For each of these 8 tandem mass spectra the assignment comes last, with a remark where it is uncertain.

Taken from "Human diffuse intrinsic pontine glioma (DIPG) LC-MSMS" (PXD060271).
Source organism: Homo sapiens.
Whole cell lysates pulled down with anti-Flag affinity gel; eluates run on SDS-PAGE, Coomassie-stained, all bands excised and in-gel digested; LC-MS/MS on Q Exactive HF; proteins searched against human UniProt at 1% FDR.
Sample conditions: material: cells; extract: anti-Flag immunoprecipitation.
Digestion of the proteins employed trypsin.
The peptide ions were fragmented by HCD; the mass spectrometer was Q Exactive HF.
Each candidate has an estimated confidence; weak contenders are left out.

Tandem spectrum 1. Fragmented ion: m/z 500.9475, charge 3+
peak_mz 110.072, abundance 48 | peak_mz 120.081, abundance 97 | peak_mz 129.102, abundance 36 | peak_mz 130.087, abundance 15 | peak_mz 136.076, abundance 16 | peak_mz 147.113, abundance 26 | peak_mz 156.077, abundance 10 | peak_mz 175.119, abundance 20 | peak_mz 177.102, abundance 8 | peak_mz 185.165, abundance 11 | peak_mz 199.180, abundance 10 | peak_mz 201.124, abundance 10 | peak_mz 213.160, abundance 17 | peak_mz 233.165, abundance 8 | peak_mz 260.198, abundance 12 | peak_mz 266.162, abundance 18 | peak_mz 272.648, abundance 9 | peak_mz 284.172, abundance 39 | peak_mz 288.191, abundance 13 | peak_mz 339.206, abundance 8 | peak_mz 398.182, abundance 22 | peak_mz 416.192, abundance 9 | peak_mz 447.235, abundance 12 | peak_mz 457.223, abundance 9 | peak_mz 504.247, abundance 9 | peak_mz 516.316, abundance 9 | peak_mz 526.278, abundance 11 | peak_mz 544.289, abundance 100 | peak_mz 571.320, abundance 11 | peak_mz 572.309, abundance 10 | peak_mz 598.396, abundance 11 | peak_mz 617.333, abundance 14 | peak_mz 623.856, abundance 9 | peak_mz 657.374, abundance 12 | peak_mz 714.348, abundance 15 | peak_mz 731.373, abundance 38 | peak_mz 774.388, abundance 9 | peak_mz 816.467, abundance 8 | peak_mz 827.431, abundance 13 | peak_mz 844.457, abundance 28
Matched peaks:
147.113 → y_1 +K
284.172 → y_2 +H
447.235 → y_3 +Y
544.289 → y_4 +P
272.648 → y_4++
657.374 → y_5 +L
504.247 → b_5
617.333 → b_6 +L
731.373 → b_7 +N
844.457 → b_8 +L
129.102 → y_1-H2O
130.087 → y_1-NH3
266.162 → y_2-H2O
526.278 → y_4-H2O
714.348 → b_7-NH3
827.431 → b_8-NH3
816.467 → a_8
398.182 → PYH internal
110.072 → imm. H
120.081 → imm. F
136.076 → imm. Y
Proposed peptides:
  AFT(-h2o)TTLNLLPYHK (very low)
  AFTT(-h2o)TLNLLPYHK (very low)
  AFTTT(-h2o)LNLLPYHK (very low)
The site of the modification is ambiguous.
From protein: Nardilysin (NRDC, O43847)

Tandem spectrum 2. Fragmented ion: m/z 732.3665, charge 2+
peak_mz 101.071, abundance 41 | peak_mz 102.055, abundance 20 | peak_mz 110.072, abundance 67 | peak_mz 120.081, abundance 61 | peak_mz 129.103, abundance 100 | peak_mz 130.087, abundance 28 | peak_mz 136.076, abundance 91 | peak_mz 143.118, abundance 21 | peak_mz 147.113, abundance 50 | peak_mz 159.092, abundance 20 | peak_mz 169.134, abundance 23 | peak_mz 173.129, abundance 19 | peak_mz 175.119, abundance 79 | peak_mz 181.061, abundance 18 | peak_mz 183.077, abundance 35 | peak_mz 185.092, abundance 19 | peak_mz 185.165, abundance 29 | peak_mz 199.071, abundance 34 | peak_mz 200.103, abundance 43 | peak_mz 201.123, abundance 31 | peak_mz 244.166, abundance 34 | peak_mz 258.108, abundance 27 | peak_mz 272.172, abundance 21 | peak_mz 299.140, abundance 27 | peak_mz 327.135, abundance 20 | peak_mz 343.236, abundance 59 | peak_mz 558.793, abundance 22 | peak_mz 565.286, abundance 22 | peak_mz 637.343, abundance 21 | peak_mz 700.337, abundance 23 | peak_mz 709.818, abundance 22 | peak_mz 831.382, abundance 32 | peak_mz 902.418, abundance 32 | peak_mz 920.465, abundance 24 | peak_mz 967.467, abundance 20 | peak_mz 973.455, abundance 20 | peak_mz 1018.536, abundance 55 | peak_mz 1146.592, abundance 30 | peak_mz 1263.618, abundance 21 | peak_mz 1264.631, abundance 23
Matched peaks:
147.113 → y_1 +K
1263.618 → y_10
200.103 → b_2 +AQ
129.103 → y_1-H2O
130.087 → y_1-NH3
558.793 → y_9-H2O++
183.077 → b_2-NH3
101.071 → imm. Q
102.055 → imm. E
1264.631 → y_10 iso1
Proposed peptides:
  AQEELNLM(ox)LEEK selected as M+1 (very low)

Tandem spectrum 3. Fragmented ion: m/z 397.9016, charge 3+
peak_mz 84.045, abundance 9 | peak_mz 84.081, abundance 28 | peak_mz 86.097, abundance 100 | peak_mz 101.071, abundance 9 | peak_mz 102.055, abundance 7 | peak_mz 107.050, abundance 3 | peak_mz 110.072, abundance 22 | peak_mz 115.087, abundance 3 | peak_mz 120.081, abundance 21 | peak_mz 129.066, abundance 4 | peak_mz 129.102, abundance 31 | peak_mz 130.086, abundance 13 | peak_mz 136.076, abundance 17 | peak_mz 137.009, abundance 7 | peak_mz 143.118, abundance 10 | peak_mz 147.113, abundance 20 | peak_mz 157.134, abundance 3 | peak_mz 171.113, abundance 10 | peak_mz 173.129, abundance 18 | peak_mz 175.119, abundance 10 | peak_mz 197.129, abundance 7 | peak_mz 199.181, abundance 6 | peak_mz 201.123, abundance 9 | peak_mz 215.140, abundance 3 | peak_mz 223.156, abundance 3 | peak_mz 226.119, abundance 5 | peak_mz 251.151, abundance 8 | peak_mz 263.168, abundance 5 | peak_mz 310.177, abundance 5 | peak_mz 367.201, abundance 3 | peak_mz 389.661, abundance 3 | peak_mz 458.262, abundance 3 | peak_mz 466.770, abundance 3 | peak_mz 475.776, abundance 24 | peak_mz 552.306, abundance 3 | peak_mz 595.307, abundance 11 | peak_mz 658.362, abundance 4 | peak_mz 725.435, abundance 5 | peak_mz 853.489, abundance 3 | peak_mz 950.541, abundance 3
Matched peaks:
147.113 → y_1 +K
725.435 → y_6
853.489 → y_7 +Q
950.541 → y_8 +P
475.776 → y_8++
171.113 → b_2 +LG
129.102 → y_1-H2O
130.086 → y_1-NH3
466.770 → y_8-H2O++
143.118 → a_2
129.066 → GA internal
226.119 → PQ internal
84.045 → imm. Q-NH3
84.081 → imm. K-NH3
86.097 → imm. L/I
101.071 → imm. Q
110.072 → imm. H
Proposed peptides:
  LGAPQTH(cam)LGLK (moderate)

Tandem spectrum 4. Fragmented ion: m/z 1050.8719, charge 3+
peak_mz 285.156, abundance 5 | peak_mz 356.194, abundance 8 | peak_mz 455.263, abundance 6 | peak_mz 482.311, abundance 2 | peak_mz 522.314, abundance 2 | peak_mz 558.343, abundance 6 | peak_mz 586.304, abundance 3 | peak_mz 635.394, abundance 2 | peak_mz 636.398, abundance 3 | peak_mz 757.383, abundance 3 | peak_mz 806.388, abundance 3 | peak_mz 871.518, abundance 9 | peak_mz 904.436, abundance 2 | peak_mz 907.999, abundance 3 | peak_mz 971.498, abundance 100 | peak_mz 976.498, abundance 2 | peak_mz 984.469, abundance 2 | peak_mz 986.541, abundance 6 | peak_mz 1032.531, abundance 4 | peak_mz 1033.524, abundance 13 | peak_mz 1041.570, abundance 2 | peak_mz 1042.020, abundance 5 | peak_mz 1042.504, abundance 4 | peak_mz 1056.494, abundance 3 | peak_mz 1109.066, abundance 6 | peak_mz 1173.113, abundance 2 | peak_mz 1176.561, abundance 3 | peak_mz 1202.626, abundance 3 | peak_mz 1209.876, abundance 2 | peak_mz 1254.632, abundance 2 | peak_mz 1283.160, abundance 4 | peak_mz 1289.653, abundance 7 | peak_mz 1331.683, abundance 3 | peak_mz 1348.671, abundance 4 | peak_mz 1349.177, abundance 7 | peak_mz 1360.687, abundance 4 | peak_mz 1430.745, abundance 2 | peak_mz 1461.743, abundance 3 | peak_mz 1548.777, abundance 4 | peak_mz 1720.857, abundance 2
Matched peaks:
558.343 → y_4
871.518 → y_8
986.541 → y_9 +N(deam)
1202.626 → y_11 +SE
1289.653 → y_12 +S
1360.687 → y_13 +A
1461.743 → y_14 +T
1548.777 → y_15 +S
1720.857 → y_17 +TA
1109.066 → y_23++
1173.113 → y_24++ +K
1254.632 → y_25++ +Y
1283.160 → y_26++ +G
1348.671 → y_27++ +M
285.156 → b_3 +GVQ
356.194 → b_4 +A
455.263 → b_5 +V
586.304 → b_6 +M
806.388 → b_8 +GY
1331.683 → b_14
1430.745 → b_15 +V
1349.177 → y_27++ iso1
Proposed peptides:
  GVQAVMGYKPGSGVVTASTASSEN(deam)GAGKPWKK (very high)
Explained intensity: 39%
From protein: Large subunit GTPase 1 homolog (LSG1, Q9H089)

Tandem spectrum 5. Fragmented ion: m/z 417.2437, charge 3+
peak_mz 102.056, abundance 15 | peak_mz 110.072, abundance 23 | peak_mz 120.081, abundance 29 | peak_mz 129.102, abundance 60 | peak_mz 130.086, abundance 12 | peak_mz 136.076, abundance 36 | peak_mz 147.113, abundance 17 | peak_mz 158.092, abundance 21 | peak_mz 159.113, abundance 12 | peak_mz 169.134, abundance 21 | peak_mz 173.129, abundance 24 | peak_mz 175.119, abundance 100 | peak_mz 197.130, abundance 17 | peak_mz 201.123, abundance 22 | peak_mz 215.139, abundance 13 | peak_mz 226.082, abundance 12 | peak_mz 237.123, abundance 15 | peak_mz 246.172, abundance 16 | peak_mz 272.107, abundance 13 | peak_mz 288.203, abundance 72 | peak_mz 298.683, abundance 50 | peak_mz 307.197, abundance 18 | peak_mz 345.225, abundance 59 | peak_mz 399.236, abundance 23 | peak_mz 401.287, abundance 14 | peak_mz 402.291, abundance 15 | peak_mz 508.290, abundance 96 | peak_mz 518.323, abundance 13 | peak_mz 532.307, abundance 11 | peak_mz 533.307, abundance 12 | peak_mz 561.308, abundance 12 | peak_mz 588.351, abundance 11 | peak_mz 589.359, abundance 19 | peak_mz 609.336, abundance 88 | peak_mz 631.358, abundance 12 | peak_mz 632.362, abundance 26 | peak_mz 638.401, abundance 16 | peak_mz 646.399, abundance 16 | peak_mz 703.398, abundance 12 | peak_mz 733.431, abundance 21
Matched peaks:
175.119 → y_1 +R
288.203 → y_2 +L
345.225 → y_3 +G
508.290 → y_4 +Y
609.336 → y_5 +T
561.308 → y_9++
129.102 → b_2++ +KK
158.092 → y_1-NH3
197.130 → IT-H2O internal
215.139 → IT internal
272.107 → PC(pam) internal
136.076 → imm. Y
Proposed peptides:
  KKPC(pam)ITYGLR (moderate)

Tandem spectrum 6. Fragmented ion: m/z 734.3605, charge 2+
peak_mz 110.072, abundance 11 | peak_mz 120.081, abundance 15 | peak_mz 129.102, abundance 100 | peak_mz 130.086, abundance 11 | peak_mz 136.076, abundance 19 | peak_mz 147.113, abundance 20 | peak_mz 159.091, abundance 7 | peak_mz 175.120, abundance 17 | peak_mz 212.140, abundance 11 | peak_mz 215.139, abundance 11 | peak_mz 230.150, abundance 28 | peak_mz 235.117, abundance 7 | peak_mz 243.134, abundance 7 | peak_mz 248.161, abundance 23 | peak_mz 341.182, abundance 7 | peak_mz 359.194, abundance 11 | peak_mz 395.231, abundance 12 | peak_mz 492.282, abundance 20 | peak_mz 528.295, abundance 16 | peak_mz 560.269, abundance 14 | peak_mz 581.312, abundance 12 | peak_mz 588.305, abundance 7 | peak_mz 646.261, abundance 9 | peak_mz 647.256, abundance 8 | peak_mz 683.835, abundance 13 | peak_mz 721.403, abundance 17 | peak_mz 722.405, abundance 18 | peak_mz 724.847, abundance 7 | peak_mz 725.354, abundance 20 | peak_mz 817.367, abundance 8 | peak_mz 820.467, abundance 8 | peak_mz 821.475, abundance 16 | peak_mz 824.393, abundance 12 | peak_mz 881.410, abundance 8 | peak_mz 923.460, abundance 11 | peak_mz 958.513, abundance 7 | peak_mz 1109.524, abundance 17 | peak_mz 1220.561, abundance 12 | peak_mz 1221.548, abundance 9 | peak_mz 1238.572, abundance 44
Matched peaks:
147.113 → y_1 +K
248.161 → y_2 +T
395.231 → y_3 +F
581.312 → y_4 +W
824.393 → y_6 +NE
923.460 → y_7 +V
1109.524 → y_8 +E(cam)
1238.572 → y_9 +E
683.835 → y_10++ +K
230.150 → b_2 +TK
359.194 → b_3 +E
1220.561 → b_9
129.102 → y_1-H2O
130.086 → y_1-NH3
1221.548 → y_9-NH3
212.140 → b_2-H2O
341.182 → b_3-H2O
725.354 → prec-H2O++
120.081 → imm. F
159.091 → imm. W
Proposed peptides:
  TKEE(cam)VNEWFTK (moderate)

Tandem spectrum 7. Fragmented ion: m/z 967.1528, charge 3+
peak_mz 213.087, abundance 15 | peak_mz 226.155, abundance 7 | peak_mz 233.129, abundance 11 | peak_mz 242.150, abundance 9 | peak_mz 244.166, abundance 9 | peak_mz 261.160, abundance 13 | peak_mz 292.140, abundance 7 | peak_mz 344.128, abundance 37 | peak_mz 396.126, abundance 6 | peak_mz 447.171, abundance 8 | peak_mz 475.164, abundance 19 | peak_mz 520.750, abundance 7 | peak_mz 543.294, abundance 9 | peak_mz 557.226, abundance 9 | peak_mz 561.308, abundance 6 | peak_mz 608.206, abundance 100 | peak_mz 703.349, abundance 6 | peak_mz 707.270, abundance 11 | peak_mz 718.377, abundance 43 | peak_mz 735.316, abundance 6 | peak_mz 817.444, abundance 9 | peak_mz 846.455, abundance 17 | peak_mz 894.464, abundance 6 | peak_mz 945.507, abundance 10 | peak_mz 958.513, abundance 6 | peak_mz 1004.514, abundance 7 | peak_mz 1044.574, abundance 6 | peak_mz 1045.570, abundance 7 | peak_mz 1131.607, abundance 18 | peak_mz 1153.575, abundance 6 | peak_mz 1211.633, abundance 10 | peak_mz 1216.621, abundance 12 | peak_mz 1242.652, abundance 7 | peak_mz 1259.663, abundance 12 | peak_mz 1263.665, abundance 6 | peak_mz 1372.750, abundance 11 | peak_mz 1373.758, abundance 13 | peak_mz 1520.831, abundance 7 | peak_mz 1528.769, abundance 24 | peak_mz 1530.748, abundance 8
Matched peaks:
846.455 → y_8
1216.621 → y_11 +PSW
1528.769 → y_15
Proposed peptides:
  AFPYGNVAFPH(cam)LPGSAPSWPSLVDTSK (very low)
  (cam)-AFPYGNVAFPHLPGSAPSWPSLVDTSK (very low)
The site of the modification is ambiguous.

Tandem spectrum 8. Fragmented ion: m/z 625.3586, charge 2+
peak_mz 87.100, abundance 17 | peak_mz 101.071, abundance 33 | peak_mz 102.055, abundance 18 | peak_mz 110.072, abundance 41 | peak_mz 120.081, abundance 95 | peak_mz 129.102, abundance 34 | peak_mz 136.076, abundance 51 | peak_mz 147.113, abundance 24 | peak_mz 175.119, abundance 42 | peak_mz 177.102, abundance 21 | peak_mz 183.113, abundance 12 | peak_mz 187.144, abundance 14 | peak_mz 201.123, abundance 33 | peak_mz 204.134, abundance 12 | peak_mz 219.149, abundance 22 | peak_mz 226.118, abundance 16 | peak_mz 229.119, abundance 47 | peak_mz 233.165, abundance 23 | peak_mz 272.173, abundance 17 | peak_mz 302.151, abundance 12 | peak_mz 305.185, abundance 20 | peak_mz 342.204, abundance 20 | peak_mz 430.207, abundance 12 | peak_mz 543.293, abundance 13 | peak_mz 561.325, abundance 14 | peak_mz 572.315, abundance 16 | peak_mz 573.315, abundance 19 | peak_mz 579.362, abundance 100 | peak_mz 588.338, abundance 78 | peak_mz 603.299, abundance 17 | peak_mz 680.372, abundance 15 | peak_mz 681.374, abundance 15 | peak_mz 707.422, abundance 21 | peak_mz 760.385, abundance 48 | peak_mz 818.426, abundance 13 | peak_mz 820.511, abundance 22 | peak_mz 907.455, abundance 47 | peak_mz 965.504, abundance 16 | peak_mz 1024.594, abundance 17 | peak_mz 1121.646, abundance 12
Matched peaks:
175.119 → y_1 +R
579.362 → y_5
707.422 → y_6 +Q
820.511 → y_7 +L
1024.594 → y_9 +GF
1121.646 → y_10 +P
561.325 → y_10++
226.118 → b_2 +(cam)-AP
430.207 → b_4 +GF
543.293 → b_5 +L
101.071 → a_1
302.151 → PGF internal
120.081 → imm. F
Proposed peptides:
  (cam)-APGFLQPPPLR (moderate)